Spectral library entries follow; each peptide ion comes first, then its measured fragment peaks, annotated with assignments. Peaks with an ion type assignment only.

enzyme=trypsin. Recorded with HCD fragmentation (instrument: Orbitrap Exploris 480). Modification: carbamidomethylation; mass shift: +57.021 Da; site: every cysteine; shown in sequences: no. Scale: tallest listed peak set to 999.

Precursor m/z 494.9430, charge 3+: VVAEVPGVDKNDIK
<pre>
129.102 : 276 = y1-H2O
130.086 : 99 = y1-NH3
143.119 : 67 = int VA-CO
147.113 : 332 = y1
155.081 : 94 = int PG
171.114 : 114 = int VA
171.149 : 999 = a2
173.092 : 257 = int AE-CO
197.129 : 52 = int VP
199.144 : 251 = b2
201.087 : 696 = int AE
201.122 : 84 = int EV-CO
229.119 : 37 = int EV
254.150 : 36 = int VPG
260.197 : 270 = y2
300.155 : 194 = int VAE
369.177 : 65 = int PGVD
399.223 : 41 = b4
444.746 : 39 = y8^2
484.264 : 30 = y9-H2O^2
489.264 : 29 = y4
493.270 : 679 = y9^2
497.272 : 39 = int PGVDK
542.802 : 92 = y10^2
598.327 : 28 = y11-H2O^2
617.362 : 94 = y5
642.844 : 55 = y12^2
732.396 : 77 = y6
831.455 : 36 = y7
888.482 : 139 = y8
967.524 : 59 = y9-H2O
968.512 : 37 = y9-NH3
985.532 : 717 = y9
1084.591 : 37 = y10
</pre>
How sure: confident, 99%